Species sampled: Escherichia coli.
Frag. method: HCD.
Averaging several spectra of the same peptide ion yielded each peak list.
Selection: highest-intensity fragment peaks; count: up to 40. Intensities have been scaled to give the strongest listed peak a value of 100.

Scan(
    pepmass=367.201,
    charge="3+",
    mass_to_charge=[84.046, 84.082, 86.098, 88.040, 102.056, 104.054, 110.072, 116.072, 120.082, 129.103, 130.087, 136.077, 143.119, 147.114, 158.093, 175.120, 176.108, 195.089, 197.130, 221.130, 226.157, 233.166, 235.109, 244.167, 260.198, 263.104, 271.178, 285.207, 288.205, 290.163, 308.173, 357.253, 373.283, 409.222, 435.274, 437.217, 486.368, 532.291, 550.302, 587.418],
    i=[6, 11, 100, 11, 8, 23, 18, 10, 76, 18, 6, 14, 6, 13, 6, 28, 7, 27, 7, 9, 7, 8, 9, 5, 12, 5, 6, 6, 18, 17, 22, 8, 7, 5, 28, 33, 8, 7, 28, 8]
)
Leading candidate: HGIEIDFIR (confidence 99%)
Modifications: none
Cleavages seen: 7 of 8
Source protein: UDP-N-acetylglucosamine--N-acetylmuramyl-(pentapeptide) pyrophosphoryl-undecaprenol N-acetylglucosamine transferase (murG, P17443)
Location: 53-61
Order taken from the database: H1-G2
Fragment assignments: 84.046 [E-H2O immonium], 86.098 [L/I immonium], 88.040 [D immonium], 102.056 [E immonium], 110.072 [H immonium], 120.082 [F immonium], 158.093 [y1-NH3], 175.120 [y1], 195.089 [b2], 235.109 [DF-CO internal], 263.104 [DF internal], 271.178 [y2-NH3], 288.205 [y2], 290.163 [b3-H2O], 308.173 [b3], 409.222 [a4], 435.274 [y3], 437.217 [b4], 532.291 [b5-H2O], 550.302 [b5]